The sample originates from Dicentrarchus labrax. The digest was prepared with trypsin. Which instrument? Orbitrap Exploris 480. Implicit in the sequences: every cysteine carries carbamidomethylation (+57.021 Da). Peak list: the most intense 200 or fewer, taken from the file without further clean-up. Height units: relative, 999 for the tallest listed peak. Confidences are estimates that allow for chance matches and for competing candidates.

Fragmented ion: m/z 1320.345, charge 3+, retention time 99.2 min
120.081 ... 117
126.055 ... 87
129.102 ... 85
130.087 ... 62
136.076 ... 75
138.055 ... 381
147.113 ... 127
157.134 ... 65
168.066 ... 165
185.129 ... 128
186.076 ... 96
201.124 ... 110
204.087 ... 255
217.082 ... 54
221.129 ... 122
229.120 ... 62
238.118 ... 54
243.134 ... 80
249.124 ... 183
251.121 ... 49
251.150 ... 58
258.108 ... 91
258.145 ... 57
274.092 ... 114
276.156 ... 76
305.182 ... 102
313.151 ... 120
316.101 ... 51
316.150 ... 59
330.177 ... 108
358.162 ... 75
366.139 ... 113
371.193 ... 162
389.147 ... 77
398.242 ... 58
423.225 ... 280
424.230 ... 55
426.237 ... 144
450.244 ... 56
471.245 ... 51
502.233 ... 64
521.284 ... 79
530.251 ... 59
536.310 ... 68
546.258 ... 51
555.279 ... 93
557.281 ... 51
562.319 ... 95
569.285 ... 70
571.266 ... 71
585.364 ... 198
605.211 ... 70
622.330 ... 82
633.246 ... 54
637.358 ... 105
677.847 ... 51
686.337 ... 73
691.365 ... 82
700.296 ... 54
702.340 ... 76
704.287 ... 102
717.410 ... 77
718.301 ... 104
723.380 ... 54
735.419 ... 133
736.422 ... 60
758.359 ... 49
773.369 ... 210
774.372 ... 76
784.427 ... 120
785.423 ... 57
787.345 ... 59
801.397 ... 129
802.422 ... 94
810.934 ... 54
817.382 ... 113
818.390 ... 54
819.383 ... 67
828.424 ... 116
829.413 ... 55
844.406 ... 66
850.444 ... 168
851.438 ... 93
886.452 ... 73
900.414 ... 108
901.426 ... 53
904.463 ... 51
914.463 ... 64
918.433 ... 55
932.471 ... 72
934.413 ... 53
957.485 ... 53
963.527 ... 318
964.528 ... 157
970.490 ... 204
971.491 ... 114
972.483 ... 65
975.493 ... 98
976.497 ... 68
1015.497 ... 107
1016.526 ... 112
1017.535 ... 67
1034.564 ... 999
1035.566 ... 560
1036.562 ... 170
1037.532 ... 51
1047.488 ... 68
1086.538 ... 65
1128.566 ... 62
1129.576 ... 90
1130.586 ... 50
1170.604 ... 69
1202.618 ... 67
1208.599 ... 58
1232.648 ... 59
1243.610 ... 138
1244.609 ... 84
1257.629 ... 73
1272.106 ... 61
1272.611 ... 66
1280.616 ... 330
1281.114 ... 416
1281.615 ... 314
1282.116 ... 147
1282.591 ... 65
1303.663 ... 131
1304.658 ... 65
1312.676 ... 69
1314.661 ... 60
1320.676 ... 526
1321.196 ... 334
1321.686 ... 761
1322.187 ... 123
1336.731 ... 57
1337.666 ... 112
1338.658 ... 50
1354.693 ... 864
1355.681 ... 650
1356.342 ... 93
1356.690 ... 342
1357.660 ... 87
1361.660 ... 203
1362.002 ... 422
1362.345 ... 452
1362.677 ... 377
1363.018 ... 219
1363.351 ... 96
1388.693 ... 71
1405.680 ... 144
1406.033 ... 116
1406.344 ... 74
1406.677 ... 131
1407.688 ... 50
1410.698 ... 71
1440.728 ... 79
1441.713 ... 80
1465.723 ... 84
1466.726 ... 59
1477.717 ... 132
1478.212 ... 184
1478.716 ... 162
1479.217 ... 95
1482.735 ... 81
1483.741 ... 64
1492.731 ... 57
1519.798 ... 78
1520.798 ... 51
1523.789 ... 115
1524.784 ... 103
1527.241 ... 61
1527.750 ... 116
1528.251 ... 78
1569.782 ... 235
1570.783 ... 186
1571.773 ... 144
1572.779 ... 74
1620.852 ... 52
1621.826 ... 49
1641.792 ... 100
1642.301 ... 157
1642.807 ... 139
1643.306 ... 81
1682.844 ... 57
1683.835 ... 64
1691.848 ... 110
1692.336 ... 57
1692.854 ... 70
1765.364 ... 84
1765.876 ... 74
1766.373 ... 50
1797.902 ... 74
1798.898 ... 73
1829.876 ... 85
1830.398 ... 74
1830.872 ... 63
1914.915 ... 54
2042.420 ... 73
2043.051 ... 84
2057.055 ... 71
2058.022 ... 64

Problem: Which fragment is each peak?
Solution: [(147.113, "y1"), (276.156, "y2"), (423.225, "y3"), (536.310, "y4"), (637.358, "y5"), (784.427, "y6"), (970.490, "y8"), (1170.604, "y10"), (1257.629, "y11"), (1354.693, "y12"), (677.847, "y12(2+)"), (1482.735, "y13"), (1569.782, "y14"), (1797.902, "y16"), (251.150, "b2"), (450.244, "b4"), (521.284, "b5"), (622.330, "b6"), (735.419, "b7"), (850.444, "b8"), (963.527, "b9"), (1034.564, "b10"), (1519.798, "b15"), (1620.852, "b16"), (810.934, "b16(2+)"), (1523.789, "b30(2+)"), (129.102, "y1-H2O"), (130.087, "y1-NH3"), (258.145, "y2-H2O"), (1337.666, "y12-NH3"), (1465.723, "y13-NH3"), (717.410, "b7-H2O"), (802.422, "b16-NH3(2+)"), (1016.526, "b20-NH3(2+)"), (1314.661, "parent-NH3(3+)"), (313.151, "int SQP"), (316.150, "int DIS"), (358.162, "int DIE"), (426.237, "int ISQP"), (471.245, "int DIEI"), (120.081, "immonium F"), (424.230, "y3 13C"), (736.422, "b7 13C"), (785.423, "y6 13C"), (964.528, "b9 13C"), (971.491, "y8 13C"), (1035.566, "b10 13C"), (1036.562, "b10 13C2"), (1338.658, "y12-NH3 13C"), (1466.726, "y13-NH3 13C"), (1483.741, "y13 13C"), (1520.798, "b15 13C"), (1570.783, "y14 13C"), (1571.773, "y14 13C2"), (1572.779, "y14 13C3"), (1798.898, "y16 13C")]

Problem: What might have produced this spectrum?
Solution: HIAQATIDLAPTSSLTADIEIDISQPSSLGEFTIFEK [0.99]

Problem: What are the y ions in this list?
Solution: y1, y2, y3, y4, y5, y6, y8, y10, y11, y12, y13, y14 and y16.

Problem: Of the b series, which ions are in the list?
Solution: b2, b4, b5, b6, b7, b8, b9, b10, b15, b16 and b30.